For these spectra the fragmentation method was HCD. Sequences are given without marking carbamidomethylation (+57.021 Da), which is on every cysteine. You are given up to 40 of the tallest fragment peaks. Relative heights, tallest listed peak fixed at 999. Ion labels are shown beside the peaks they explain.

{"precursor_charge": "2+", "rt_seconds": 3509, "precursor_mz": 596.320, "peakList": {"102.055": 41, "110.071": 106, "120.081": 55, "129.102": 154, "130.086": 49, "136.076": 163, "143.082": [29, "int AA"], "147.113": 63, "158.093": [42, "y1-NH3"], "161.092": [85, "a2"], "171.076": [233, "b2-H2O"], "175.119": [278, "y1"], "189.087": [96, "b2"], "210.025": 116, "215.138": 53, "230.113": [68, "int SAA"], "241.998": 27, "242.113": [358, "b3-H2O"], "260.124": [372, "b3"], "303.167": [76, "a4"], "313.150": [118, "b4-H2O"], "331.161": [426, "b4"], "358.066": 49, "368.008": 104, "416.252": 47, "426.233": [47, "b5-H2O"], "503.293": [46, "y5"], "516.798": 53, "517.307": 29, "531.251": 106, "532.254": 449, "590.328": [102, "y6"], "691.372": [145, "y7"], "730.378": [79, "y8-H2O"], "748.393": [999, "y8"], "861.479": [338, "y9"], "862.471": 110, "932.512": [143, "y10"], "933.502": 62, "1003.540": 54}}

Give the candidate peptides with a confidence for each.
1. TSAAIGTSSVAAR (0.99)

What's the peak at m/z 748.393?
m/z 748.393 is labelled y8, which refers to the last 8 residues (GTSSVAAR), charge 1+.

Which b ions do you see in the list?
b2, b3 and b4.